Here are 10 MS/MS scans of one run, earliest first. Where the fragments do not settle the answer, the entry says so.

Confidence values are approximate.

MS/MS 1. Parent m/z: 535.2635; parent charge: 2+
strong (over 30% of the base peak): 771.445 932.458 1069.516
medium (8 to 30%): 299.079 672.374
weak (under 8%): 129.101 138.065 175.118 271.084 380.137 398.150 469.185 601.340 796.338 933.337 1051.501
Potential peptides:
#1 HC[+58.0055]VANVNVR (90%)
Species: Homo sapiens
Precursor neutral mass: 1068.512 Da
Ion assignments:
175.12 → y(1)
271.08 → a(2)
299.08 → b(2)
380.14 → b(3)-H2O
398.15 → b(3)
469.19 → b(4)
601.34 → y(5)
672.37 → y(6)
771.45 → y(7)
796.34 → b(7)
932.46 → y(8)
1069.52 → parent

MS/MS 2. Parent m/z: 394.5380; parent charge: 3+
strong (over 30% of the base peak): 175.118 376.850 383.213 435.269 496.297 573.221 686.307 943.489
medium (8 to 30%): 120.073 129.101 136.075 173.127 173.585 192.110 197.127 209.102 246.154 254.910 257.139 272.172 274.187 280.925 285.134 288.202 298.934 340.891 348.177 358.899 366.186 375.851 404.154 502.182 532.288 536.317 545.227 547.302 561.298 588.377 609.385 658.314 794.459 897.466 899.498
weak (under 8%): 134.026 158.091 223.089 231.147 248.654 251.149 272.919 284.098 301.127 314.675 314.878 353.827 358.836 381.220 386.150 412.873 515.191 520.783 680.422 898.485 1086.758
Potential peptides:
#1 HFCGGALIHAR (90%)
Species: Homo sapiens
Precursor neutral mass: 1180.592 Da
Ion assignments:
158.09 → y(1)-NH3
175.12 → y(1)
192.11 → y(3)++
209.10 → internal HA
223.09 → b(4)++
246.15 → y(2)
248.65 → y(4)++
251.15 → internal IH
257.14 → a(2)
285.13 → b(2)
366.19 → y(3)-NH3
383.21 → y(3)
435.27 → internal ALIH
496.30 → y(4)
502.18 → b(5)
545.23 → a(6)
573.22 → b(6)
609.39 → y(5)
658.31 → a(7)
680.42 → y(6)
686.31 → b(7)
794.46 → y(8)
897.47 → y(9)

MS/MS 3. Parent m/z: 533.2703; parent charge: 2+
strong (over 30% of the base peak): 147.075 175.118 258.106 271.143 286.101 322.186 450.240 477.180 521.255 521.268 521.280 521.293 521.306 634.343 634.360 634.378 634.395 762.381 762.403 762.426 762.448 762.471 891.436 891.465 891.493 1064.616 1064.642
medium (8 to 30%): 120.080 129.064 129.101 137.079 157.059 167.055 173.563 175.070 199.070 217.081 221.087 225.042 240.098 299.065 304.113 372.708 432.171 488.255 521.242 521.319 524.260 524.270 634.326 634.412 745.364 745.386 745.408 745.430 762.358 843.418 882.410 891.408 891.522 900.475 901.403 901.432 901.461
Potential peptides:
#1 SSEQLAQFR (99%)
Modifications: none
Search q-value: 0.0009
Species: Homo sapiens
Precursor neutral mass: 1064.526 Da
Peptide ends: one end was not made by the enzyme
Ion assignments:
120.08 → imm F
147.08 → a(2)
157.06 → b(2)-H2O
175.07 → b(2)
175.12 → y(1)
286.10 → b(3)-H2O
304.11 → b(3)
322.19 → y(2)
432.17 → b(4)
450.24 → y(3)
521.28 → y(4)
524.26 → parent-H2O++
634.36 → y(5)
762.43 → y(6)
891.41 → b(8)
891.47 → y(7)

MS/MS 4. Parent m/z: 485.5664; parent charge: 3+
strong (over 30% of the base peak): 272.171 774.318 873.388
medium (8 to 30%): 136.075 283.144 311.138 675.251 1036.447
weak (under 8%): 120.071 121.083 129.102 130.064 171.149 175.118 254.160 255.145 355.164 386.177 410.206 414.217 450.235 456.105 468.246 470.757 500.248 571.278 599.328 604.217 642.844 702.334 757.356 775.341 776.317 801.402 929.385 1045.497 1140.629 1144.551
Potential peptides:
#1 FYVVACDNRDPR (75%)
#2 another sequence or form (25%)
Precursor neutral mass: 1453.677 Da
Ion assignments:
136.08 → imm Y
175.12 → y(1)
254.16 → y(2)-H2O
255.15 → y(2)-NH3
272.17 → y(2)
283.14 → a(2)
311.14 → b(2)
386.18 → internal DNR
410.21 → b(3)
929.39 → y(8)-NH3
1144.55 → y(10)

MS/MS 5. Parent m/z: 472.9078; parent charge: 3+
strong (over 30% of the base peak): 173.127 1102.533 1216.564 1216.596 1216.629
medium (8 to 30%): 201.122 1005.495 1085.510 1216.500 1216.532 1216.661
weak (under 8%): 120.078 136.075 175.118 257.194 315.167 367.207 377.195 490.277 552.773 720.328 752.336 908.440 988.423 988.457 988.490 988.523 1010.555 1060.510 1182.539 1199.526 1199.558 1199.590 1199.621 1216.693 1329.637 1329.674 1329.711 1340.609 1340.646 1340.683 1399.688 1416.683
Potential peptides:
#1 SLNPPRC[+58.0055]TIAMR (90%)
Species: Homo sapiens
Precursor neutral mass: 1415.702 Da
Ion assignments:
173.13 → a(2)
175.12 → y(1)
201.12 → b(2)
315.17 → b(3)
377.20 → y(3)
490.28 → y(4)
752.34 → y(6)
908.44 → y(7)
988.46 → y(8)-NH3
1005.50 → y(8)
1085.51 → y(9)-NH3
1102.53 → y(9)
1199.56 → y(10)-NH3
1216.60 → y(10)
1329.67 → y(11)

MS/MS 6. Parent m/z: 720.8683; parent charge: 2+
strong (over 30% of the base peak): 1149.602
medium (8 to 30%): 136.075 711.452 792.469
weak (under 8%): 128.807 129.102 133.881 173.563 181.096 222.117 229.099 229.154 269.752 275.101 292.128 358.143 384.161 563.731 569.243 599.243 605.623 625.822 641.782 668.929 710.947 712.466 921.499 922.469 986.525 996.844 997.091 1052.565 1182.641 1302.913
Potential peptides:
#1 YQPMEPNPRVPL (90%)
Modifications: none
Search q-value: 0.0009
Species: Homo sapiens
Precursor neutral mass: 1439.722 Da
Peptide ends: one end was not made by the enzyme
Ion assignments:
136.08 → imm Y
229.10 → internal PM
229.15 → y(2)
275.10 → b(2)-NH3
292.13 → b(2)
358.14 → internal PME
792.47 → y(7)
1149.60 → y(10)

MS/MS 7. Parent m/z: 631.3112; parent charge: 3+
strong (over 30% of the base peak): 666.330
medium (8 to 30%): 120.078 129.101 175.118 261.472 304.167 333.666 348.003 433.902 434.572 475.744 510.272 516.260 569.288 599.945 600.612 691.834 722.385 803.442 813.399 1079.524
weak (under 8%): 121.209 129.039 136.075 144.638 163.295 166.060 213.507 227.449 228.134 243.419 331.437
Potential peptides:
#1 PPPFAPPVM[+15.9949]EFPAAHDR (90%)
Modifications: oxidation on M9
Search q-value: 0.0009
Species: Homo sapiens
Precursor neutral mass: 1890.912 Da
Peptide ends: one end was not made by the enzyme
Ion assignments:
175.12 → y(1)
333.67 → y(6)++
510.27 → b(5)
569.29 → y(5)
666.33 → y(6)
691.83 → y(12)++
803.44 → b(8)
813.40 → y(7)
1079.52 → b(10)

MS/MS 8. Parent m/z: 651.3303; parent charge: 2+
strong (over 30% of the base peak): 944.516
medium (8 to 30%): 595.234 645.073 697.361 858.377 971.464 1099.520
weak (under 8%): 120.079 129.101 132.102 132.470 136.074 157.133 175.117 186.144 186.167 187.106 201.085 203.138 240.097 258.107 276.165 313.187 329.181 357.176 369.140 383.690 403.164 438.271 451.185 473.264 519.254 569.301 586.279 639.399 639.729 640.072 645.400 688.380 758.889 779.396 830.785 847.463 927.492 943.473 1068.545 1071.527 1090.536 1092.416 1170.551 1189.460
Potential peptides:
#1 RDSPIQC[+58.0055]IQAI (90%)
Species: Homo sapiens
Precursor neutral mass: 1300.646 Da
Ion assignments:
132.10 → y(1)
203.14 → y(2)
313.19 → y(3)-H2O
403.16 → internal IQC[+58.0055]
569.30 → b(5)
697.36 → b(6)
858.38 → b(7)
971.46 → b(8)
1071.53 → a(9)
1099.52 → b(9)
1170.55 → b(10)

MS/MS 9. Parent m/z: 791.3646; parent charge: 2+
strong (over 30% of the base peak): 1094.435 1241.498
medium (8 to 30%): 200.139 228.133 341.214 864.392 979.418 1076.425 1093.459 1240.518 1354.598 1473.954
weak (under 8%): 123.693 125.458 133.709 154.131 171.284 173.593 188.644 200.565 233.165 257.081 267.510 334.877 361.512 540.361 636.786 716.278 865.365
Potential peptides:
#1 NLLFN[+0.9840]DNTEC[+58.0055]LAR (85%)
#2 another sequence or form (15%)
Species: Homo sapiens
Precursor neutral mass: 1580.715 Da
Ion assignments:
200.14 → a(2)
228.13 → b(2)
341.21 → b(3)
864.39 → y(7)
979.42 → y(8)
1076.43 → y(9)-H2O
1094.44 → y(9)
1241.50 → y(10)
1354.60 → y(11)

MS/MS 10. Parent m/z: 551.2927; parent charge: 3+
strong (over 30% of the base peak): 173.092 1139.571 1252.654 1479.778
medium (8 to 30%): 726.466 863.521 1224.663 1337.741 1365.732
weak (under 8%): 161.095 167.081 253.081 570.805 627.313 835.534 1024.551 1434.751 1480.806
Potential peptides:
#1 FRVPLLHC[+58.0055]DLINPG (90%)
Species: Homo sapiens
Precursor neutral mass: 1650.856 Da
Ion assignments:
173.09 → y(2)
726.47 → b(6)
835.53 → a(7)
863.52 → b(7)
1024.55 → b(8)
1139.57 → b(9)
1224.66 → a(10)
1252.65 → b(10)
1337.74 → a(11)
1365.73 → b(11)
1479.78 → b(12)

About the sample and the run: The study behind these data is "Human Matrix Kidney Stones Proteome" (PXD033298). The biological source of the sample is Homo sapiens. Proteomic characterisation of human kidney matrix stones to describe their protein composition. Three stones from patients with nephrolithiasis were each analysed in up to three technical replicate LC-MS/MS runs, without a comparison group. Stones ground on dry ice, extracted in guanidine HCl/EDTA, FASP with trypsin digestion, C18 and SDB-RPS StageTip cleanup; nanoLC-MS/MS on Orbitrap Fusion, EasySpray C18, positive mode DDA top 20 HCD. Sample conditions: material: kidney matrix stone; clinical group: nephrolithiasis; extract: guanidine HCl/EDTA protein extract, tryptic digest. Proteolytic enzyme: trypsin. Note that the instrument was Orbitrap Fusion.